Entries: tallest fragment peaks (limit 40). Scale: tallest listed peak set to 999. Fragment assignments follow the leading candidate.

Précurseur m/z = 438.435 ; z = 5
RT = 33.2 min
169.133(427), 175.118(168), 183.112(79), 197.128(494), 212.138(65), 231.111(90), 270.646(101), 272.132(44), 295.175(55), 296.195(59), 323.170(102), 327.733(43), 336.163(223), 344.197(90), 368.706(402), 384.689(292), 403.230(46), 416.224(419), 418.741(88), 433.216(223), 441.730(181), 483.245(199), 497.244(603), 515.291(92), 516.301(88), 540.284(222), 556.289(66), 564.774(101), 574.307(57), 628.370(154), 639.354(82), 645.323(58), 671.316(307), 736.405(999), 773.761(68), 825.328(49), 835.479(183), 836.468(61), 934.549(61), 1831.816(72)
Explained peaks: [(736.405, "y6"), (497.244, "b8++"), (197.128, "internal PV"), (169.133, "internal PV-CO"), (368.706, "y6++"), (671.316, "b5"), (384.689, "b6++"), (433.216, "b7++"), (336.163, "b5++"), (540.284, "y4"), (835.479, "y7"), (175.118, "y1"), (323.170, "internal PPQ"), (270.646, "y4++"), (516.301, "y9++"), (639.354, "y5"), (556.289, "b4"), (934.549, "y8"), (296.195, "internal PVV"), (403.230, "y3"), (272.132, "y2-H2O")]
Proposed peptide: DQRRDPPQYPVVPVHLDR as its M+1 isotope [very likely]
Matched intensity: 72%
Backbone bonds with an ion: 13 of 17
Protein's organism: Homo sapiens

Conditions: The sample material stems from Homo sapiens. Recorded for this sample: material: urine; method: MStern blot, Q Exactive, 75 min gradient, DDA. Proteins were digested with trypsin. Frag. method: HCD.